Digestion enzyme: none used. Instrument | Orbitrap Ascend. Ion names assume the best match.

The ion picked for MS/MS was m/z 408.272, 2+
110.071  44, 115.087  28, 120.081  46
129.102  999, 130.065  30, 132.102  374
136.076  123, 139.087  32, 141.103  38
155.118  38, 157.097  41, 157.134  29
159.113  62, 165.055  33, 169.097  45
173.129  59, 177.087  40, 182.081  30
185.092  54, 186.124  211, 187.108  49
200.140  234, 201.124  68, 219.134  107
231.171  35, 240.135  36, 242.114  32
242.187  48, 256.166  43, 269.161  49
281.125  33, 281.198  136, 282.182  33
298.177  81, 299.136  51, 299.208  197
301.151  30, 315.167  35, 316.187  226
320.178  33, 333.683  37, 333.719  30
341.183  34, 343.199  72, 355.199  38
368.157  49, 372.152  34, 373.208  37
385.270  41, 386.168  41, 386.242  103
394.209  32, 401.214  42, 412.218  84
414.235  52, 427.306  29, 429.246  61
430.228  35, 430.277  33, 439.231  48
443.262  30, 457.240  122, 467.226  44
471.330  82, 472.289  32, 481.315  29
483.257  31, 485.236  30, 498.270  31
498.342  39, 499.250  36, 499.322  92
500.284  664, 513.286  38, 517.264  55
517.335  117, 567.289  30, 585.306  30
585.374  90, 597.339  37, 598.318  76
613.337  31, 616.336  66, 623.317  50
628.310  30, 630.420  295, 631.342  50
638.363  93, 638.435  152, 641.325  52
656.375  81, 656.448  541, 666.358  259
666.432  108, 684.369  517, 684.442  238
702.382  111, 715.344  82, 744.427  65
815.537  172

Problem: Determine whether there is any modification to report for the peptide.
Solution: No reportable modification.

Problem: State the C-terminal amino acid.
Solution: Leucine or isoleucine, L/I.

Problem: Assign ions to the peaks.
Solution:
132.10: y1 +L
231.17: y2 +V
517.34: y5 +KAS
630.42: y6 +I
186.12: b2 +GK
299.21: b3 +I
427.31: b4 +K
498.34: b5 +A
585.37: b6 +S
684.44: b7 +V
499.32: y5-H2O
169.10: b2-NH3
281.20: b3-H2O
282.18: b3-NH3
481.32: b5-NH3
666.43: b7-H2O
333.72: b7-H2O^2
656.45: a7
815.54: p

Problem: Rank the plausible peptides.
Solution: GKIKASVL (99%)
Probably mixed in: AKVSGGPSL, charge 2, m/z 408.23; its peaks: b2 200.14, y2 219.13, y3 316.19, y4 373.21, b4 386.24, y5 430.23, b5 443.26, b6 500.28, y6 517.26, b7 597.34, y7 616.34, b8 684.37, y8 744.43